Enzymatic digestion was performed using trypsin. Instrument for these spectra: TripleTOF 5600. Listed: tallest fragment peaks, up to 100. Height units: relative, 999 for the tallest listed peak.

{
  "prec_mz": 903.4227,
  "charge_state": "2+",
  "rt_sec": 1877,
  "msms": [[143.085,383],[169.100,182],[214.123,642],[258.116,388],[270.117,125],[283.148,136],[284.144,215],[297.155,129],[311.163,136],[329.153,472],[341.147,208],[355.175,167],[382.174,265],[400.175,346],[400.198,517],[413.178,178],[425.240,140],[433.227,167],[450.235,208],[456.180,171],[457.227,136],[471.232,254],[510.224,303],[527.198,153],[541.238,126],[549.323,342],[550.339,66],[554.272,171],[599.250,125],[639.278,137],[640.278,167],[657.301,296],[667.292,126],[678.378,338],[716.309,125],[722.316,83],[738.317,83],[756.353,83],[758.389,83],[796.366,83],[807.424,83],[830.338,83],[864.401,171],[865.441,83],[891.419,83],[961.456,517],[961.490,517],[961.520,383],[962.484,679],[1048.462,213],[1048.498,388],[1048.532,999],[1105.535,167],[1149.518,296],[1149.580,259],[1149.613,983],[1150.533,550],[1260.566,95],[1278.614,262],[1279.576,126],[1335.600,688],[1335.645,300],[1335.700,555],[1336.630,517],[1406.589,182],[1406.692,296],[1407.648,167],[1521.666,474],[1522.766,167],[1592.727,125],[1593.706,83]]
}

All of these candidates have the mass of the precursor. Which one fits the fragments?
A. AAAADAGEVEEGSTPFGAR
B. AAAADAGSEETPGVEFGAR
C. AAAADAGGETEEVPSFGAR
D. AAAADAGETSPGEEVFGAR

The answer is D.

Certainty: confident
Fragment ions:
- b(2), 143.085
- b(3), 214.123
- internal-AAD, 258.116
- internal-AAAD, 329.153
- b(5)-H2O, 382.174
- b(5), 400.175
- internal-PGEE, 413.178
- y(4)-NH3, 433.227
- y(4), 450.235
- b(6), 471.232
- b(7)-H2O, 510.224
- y(5), 549.323
- b(8)-H2O, 639.278
- b(8), 657.301
- y(6), 678.378
- y(7), 807.424
- y(8), 864.401
- y(9), 961.490
- y(10), 1048.498
- y(11), 1149.580
- y(12)-H2O, 1260.566
- y(12), 1278.614
- y(13), 1335.600
- y(14), 1406.692
- y(15), 1521.666
- y(16), 1592.727
- y(16)+i, 1593.706